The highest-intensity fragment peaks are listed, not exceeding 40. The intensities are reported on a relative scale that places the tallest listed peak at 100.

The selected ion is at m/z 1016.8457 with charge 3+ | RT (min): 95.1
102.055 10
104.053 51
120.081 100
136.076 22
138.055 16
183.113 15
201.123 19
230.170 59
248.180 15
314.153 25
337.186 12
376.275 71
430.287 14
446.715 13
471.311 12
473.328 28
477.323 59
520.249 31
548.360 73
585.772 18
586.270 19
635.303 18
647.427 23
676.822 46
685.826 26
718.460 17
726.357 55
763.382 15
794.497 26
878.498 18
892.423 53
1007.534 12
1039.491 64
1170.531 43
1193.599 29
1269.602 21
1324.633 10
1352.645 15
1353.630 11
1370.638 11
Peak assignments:
376.275 → y1
477.323 → y2
548.360 → y3
647.427 → y4
718.460 → y5
878.498 → y6
1007.534 → y7
1193.599 → y9
1324.633 → y10
763.382 → b5
892.423 → b6
1039.491 → b7
1170.531 → b8
1269.602 → b9
1370.638 → b10
1352.645 → b10-18
183.113 → internal VT-18
201.123 → internal VT
102.055 → Imm-E
104.053 → Imm-M
120.081 → Imm-F
230.170 → whole tag
Peptide candidates: {"[+229.1629]-FEAGEEFMVTVIAAMGEEC[+57.0215]AVATK[+229.1629]": 0.99}
Elemental formula: C128[13C]8H216N28[15N]2O42S3
Monoisotopic mass: 3047.5060 Da
Bond coverage: 15 of 23
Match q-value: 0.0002
Source protein: Eukaryotic translation initiation factor 5A (eif5a, A0A669ELL5)
Residues: 128-151
Species: Oreochromis niloticus
Residues the ladder does not order: F1-E5, V11-A14, G16-E17

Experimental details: Species: Oreochromis niloticus niloticus. Sample details: fraction: 10. Proteins were cut into peptides with trypsin. Acquisition details: instrument Q Exactive, fragmentation HCD.